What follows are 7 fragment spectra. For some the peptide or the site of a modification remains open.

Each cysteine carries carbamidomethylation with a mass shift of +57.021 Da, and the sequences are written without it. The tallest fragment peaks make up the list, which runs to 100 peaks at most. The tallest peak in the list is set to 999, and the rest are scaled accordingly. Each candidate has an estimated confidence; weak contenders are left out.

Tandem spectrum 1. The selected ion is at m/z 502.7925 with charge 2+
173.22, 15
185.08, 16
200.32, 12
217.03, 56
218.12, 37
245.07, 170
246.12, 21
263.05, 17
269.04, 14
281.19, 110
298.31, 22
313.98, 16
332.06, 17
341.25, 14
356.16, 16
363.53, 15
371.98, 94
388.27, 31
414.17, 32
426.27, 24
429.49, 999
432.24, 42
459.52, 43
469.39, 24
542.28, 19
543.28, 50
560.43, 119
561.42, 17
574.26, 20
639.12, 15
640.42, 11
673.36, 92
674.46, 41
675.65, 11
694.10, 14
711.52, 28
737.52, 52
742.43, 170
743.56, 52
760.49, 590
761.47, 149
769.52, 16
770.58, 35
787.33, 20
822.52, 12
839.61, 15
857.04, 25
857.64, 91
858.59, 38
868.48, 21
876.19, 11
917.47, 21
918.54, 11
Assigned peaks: 432.24 [y4], 560.43 [y5 +Q], 673.36 [y6 +L], 760.49 [y7 +S], 857.64 [y8 +P], 429.49 [y8^2+], 245.07 [b2 +FP], 787.33 [b7], 414.17 [y4-H2O], 543.28 [y5-NH3], 742.43 [y7-H2O], 371.98 [y7-H2O^2+], 770.58 [b7-NH3], 217.03 [a2], 561.42 [y5 M+1], 761.47 [y7 M+1]
Rank 1: FPSLQTIAK
Est. probability: 99%
Calculated monoisotopic mass: 1003.5702 Da
Error: +0.2 ppm
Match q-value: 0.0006

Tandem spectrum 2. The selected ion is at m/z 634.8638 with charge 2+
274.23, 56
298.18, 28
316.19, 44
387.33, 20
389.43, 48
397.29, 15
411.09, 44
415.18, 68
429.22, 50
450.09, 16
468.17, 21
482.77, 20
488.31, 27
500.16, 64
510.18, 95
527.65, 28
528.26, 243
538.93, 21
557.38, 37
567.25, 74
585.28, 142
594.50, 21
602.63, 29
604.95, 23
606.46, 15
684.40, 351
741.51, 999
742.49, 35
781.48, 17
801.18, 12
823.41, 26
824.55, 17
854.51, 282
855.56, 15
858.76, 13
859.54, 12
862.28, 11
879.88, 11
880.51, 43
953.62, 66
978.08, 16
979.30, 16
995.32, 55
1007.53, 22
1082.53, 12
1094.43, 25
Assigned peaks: 274.23 [y2 +VR], 488.31 [y4 +VD], 684.40 [y6 +PV], 741.51 [y7 +G], 854.51 [y8 +L], 953.62 [y9 +V], 316.19 [b3 +VSQ[Deamidated]], 415.18 [b4 +V], 528.26 [b5 +L], 585.28 [b6 +G], 781.48 [b8 +PV], 880.51 [b9 +V], 298.18 [b3-H2O], 510.18 [b5-H2O], 567.25 [b6-H2O], 387.33 [a4], 557.38 [a6], 742.49 [y7 M+1], 855.56 [y8 M+1]
Rank 1: VSQ[Deamidated]VLGPVVDVR
Est. probability: 98%
Calculated monoisotopic mass: 1267.7136 Da
Error: -0.4 ppm
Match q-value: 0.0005

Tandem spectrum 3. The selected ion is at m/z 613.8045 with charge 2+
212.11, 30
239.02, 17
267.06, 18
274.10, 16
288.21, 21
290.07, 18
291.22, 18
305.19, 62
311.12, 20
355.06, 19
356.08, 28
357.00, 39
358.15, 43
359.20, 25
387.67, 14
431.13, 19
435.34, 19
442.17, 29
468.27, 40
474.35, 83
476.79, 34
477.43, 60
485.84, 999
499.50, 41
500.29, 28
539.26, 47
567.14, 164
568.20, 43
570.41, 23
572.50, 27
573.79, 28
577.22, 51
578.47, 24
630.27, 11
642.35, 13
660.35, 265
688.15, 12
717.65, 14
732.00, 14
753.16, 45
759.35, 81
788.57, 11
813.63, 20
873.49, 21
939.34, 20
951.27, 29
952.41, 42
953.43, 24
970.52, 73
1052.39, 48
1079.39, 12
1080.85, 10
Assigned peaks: 288.21 [y2 +LR], 474.35 [y4 +DA], 660.35 [y6 +GE], 759.35 [y7 +V], 873.49 [y8 +N], 970.52 [y9 +P], 485.84 [y9^2+], 468.27 [b4], 567.14 [b5 +V], 753.16 [b7 +GE], 939.34 [b9 +DA], 1052.39 [b10 +L], 952.41 [y9-H2O], 539.26 [a5], 568.20 [b5 M+1]
Rank 1: [Formyl]-DIPNVGEDALR
Est. probability: 90%
Calculated monoisotopic mass: 1225.5939 Da
Error: +0.5 ppm
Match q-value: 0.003

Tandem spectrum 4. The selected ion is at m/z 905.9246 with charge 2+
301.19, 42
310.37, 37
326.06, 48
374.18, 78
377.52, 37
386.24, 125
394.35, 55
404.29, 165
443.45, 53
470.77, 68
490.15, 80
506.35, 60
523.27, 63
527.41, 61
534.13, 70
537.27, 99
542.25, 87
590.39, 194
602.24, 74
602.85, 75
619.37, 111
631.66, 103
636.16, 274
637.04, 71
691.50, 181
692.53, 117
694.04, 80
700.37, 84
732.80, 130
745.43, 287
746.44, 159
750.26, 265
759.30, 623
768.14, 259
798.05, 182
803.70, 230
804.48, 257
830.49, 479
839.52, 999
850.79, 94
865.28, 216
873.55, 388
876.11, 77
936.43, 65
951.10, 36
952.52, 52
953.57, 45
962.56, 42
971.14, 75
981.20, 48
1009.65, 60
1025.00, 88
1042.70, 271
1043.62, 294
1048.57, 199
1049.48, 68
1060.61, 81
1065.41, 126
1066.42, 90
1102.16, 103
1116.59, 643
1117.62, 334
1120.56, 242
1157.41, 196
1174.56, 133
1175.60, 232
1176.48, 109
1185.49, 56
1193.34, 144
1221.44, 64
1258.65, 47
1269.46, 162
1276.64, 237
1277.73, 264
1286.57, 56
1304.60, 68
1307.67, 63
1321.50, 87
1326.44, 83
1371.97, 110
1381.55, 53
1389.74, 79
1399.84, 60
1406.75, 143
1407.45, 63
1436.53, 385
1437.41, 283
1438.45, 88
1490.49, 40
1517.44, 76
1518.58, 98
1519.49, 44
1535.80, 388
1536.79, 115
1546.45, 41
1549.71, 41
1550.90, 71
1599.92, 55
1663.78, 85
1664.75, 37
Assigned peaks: 404.29 [y3 +EQK], 590.39 [y5 +SV], 691.50 [y6 +T], 804.48 [y7 +I], 1117.62 [y10 +PTN[Deamidated]], 1277.73 [y11 +C], 1550.90 [y13 +IC], 1663.78 [y14 +L], 374.18 [b3 +M[Oxidation]LI], 1120.56 [b9], 1221.44 [b10 +T], 1664.75 [b14], 386.24 [y3-H2O], 1389.74 [b12-H2O], 506.35 [a4]
Rank 1: M[Oxidation]LICCPTN[Deamidated]ITSVEQK
Est. probability: 80%
Close rivals: M[Oxidation]LICCPTNITSVEQK at M+1, 15%
The extra dalton could be deamidation or an isotope peak.

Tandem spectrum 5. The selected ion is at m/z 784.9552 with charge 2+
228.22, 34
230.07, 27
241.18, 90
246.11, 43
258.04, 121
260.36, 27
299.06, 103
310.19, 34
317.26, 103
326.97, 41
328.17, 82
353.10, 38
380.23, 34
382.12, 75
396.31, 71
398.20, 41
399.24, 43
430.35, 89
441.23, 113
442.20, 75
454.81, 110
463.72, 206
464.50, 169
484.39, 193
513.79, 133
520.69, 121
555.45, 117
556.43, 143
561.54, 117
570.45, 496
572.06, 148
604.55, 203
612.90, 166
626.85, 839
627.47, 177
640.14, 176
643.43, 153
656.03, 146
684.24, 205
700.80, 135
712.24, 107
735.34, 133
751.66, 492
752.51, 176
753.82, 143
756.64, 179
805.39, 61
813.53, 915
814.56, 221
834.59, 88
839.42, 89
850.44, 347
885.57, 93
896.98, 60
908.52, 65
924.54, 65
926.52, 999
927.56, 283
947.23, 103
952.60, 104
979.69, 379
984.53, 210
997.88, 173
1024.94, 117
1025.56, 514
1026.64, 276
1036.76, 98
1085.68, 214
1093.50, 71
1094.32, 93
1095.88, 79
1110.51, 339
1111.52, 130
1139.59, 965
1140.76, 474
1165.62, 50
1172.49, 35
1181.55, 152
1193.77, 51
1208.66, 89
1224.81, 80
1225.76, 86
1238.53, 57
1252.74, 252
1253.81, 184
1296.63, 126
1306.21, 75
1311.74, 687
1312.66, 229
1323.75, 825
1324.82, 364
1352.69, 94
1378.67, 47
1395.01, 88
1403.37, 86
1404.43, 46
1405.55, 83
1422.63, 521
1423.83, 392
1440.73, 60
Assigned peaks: 246.11 [y2 +VK], 317.26 [y3 +A], 430.35 [y4 +I], 643.43 [y6 +VN], 756.64 [y7 +I], 885.57 [y8 +E], 984.53 [y9 +V], 1085.68 [y10 +T], 1311.74 [y12 +PQ[Deamidated]], 258.04 [b2 +TR], 684.24 [b6], 813.53 [b7 +E], 926.52 [b8 +I], 1025.56 [b9 +V], 1139.59 [b10 +N], 570.45 [b10^2+], 1252.74 [b11 +I], 626.85 [b11^2+], 1323.75 [b12 +A], 228.22 [y2-H2O], 241.18 [b2-NH3], 908.52 [b8-H2O], 230.07 [a2], 814.56 [b7 M+1], 927.56 [b8 M+1], 1026.64 [b9 M+1], 1140.76 [b10 M+1], 1253.81 [b11 M+1], 1312.66 [y12 M+1], 1324.82 [b12 M+1]
Rank 1: TRPQ[Deamidated]TVEIVNIAVK
Est. probability: 98%
Calculated monoisotopic mass: 1567.8934 Da
Error: +1.6 ppm
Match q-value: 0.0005

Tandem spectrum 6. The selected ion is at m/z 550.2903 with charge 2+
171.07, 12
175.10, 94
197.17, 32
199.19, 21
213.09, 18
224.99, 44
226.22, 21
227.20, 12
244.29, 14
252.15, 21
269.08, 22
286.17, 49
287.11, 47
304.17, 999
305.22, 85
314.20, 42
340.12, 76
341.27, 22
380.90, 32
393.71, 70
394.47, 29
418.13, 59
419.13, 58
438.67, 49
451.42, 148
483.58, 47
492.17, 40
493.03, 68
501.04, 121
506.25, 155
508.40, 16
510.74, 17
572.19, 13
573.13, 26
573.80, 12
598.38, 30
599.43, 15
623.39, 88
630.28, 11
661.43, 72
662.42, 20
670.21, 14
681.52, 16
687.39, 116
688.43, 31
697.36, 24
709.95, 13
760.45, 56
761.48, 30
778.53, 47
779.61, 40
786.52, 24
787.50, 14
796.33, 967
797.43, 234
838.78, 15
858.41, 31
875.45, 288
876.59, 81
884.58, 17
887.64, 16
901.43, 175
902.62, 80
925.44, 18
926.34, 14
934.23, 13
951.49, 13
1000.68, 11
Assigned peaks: none made
Rank 1: no confident match

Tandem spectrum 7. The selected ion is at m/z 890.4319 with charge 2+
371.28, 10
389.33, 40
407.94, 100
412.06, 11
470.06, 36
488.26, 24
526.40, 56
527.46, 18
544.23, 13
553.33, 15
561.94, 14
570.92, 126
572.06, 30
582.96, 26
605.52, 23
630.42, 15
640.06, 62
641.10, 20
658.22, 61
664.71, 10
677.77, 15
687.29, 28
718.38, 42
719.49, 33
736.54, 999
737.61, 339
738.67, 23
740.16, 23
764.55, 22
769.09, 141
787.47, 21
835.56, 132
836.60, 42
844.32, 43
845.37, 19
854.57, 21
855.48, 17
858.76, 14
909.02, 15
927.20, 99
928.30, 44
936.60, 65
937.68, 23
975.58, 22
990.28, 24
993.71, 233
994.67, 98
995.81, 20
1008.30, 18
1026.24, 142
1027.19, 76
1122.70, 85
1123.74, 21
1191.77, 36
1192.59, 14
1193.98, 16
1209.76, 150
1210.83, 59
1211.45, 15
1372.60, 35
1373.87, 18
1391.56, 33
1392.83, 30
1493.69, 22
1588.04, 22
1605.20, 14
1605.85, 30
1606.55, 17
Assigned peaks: 389.33 [y3 +TLR], 526.40 [y4 +H], 736.54 [y6 +PL], 835.56 [y7 +V], 936.60 [y8 +T], 993.71 [y9 +G], 1122.70 [y10 +E], 1209.76 [y11 +S], 605.52 [y11^2+], 658.22 [b5], 787.47 [b6 +E], 844.32 [b7 +G], 1391.56 [b12], 1605.85 [b14 +TL], 975.58 [y9-H2O], 1191.77 [y11-H2O], 527.46 [y4 M+1], 737.61 [y6 M+1], 836.60 [y7 M+1], 845.37 [b7 M+1], 937.68 [y8 M+1], 994.67 [y9 M+1], 1123.74 [y10 M+1], 1210.83 [y11 M+1]
Rank 1: [Formyl]-SEYYSEGTVPLHTLR
Est. probability: 85%
Calculated monoisotopic mass: 1778.8475 Da
Error: +1.0 ppm
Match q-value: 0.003

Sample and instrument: Sample source (organism): Bacillus subtilis subsp. subtilis str. 168. Proteolytic enzyme: trypsin. These spectra were measured on Q Exactive Plus. Fragments were measured at unit resolution, so match them within 0.5 m/z.